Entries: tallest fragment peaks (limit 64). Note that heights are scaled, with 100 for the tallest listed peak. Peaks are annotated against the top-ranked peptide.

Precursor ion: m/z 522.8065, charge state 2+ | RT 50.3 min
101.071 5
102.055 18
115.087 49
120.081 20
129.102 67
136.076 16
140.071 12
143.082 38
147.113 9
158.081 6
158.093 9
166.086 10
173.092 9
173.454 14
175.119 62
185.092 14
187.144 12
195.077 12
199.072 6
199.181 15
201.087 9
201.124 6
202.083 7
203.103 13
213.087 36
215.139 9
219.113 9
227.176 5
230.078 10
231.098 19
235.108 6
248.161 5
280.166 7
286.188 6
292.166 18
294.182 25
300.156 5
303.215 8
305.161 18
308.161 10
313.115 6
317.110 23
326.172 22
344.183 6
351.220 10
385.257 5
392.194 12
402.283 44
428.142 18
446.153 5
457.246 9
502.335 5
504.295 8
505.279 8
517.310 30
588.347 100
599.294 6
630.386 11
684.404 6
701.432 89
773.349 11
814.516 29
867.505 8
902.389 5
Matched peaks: y1 175.119, y2 303.215, y3 402.283, y4 517.310, y5 588.347, y6 701.432, y6(2+) 351.220, y7 814.516, b2 231.098, b3 344.183, y1-17 158.093, y2-17 286.188, y3-17 385.257, y6-17 684.404, b2-18 213.087, b3-18 326.172, a1 102.055, a2 203.103, internal TI-28 187.144, internal IL-28 199.181, internal TI 215.139, internal IL 227.176, internal LAD 300.156
Shortlist:
- ETILADVKR (prob. 0.99)
Modified residues: none | Monoisotopic mass: 1043.5975 Da | Intensity explained: 50% | Bonds covered: 7 of 8 | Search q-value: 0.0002 | Source protein: peptidylprolyl isomerase (HMPREF0397_1431, D5RDZ6) | Position in protein: 177-185 | Protein's organism: Fusobacterium nucleatum

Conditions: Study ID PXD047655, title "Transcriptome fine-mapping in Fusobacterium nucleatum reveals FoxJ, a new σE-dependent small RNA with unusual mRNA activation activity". Origin (species): Fusobacterium nucleatum subsp. nucleatum ATCC 23726. The sample: strain: ATCC 23726; material: cells; genome: NZ_CP028109.1. Digested with trypsin. Run on Orbitrap Fusion, fragmented with HCD.